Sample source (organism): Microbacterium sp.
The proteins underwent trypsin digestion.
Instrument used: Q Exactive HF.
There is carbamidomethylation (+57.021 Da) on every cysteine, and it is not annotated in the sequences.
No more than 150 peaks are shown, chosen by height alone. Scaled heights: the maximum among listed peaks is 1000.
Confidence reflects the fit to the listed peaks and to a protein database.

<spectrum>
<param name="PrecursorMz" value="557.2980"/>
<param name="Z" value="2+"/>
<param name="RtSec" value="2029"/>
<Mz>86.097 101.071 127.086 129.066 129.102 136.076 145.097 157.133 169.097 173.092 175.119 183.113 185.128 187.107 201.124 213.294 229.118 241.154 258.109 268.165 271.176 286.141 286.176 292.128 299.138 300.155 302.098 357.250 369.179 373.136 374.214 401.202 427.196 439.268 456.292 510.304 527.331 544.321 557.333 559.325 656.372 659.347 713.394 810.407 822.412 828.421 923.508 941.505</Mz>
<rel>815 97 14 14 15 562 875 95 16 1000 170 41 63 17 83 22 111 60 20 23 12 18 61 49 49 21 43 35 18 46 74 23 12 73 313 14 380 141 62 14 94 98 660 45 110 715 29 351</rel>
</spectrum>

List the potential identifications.
TALDGEAPAIR
Estimated confidence: high
Other possibilities: TAIDGEAPAIR (very low)
The I/L forms fit the peaks equally well.

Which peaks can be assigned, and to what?
  86.10 imm. L/I
  145.10 a2
  157.13 int AL-CO
  169.10 int AP
  173.09 b2
  175.12 y1
  185.13 int AL
  201.12 int LD-CO
  229.12 int LD
  258.11 int GEA
  268.17 b3-H2O
  271.18 y2-NH3
  286.14 int LDG
  286.18 b3
  300.16 int ALD
  302.10 int DGE
  369.18 int EAPA
  373.14 int DGEA
  401.20 b4
  439.27 y4-NH3
  456.29 y4
  510.30 y5-NH3
  527.33 y5
  656.37 y6
  713.39 y7
  810.41 y8-H2O
  828.42 y8
  941.51 y9

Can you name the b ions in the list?
b2, b3 and b4.

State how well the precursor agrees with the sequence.
Error in ppm: -1.0 (calculated m/z 557.2986).